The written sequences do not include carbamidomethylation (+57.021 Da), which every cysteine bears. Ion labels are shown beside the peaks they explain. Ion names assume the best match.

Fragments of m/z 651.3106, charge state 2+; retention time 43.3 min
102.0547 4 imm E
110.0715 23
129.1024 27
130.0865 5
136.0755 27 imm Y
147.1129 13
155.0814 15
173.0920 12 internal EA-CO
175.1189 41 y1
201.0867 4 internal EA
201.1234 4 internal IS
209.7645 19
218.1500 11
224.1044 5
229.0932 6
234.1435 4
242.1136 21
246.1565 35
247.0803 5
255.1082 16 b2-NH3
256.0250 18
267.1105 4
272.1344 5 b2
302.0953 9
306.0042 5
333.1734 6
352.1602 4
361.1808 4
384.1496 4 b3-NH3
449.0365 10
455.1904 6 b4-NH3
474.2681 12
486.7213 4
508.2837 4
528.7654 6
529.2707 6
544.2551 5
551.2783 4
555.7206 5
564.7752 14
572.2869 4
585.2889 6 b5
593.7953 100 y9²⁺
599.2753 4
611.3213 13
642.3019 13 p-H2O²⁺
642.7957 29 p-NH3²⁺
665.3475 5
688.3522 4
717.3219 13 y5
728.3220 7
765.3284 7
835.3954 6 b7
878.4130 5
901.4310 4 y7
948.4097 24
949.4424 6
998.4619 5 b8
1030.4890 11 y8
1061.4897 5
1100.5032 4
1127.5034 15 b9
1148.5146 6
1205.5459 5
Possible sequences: {"DREAISYYER": "very high"}
Chemical formula: C56H84N16O20
Explained intensity: 44%
Stretches of unproven order: A4-I5, S6-Y7

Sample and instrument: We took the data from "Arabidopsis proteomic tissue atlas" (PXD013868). The sample material stems from Arabidopsis thaliana. Atlas of the proteome and phosphoproteome of 30 tissues of Arabidopsis thaliana Col-0, with protein complex profiling by size-exclusion chromatography in leaf, flower and root, and a seed protein chase experiment with cycloheximide or MG132 over 8 to 24 h. Each sample was deeply fractionated offline, so runs are fractions of samples. Sample details: strain: Columbia-0; genotype: wild type. Digest: trypsin. Spectra were recorded on Q Exactive HF using HCD fragmentation.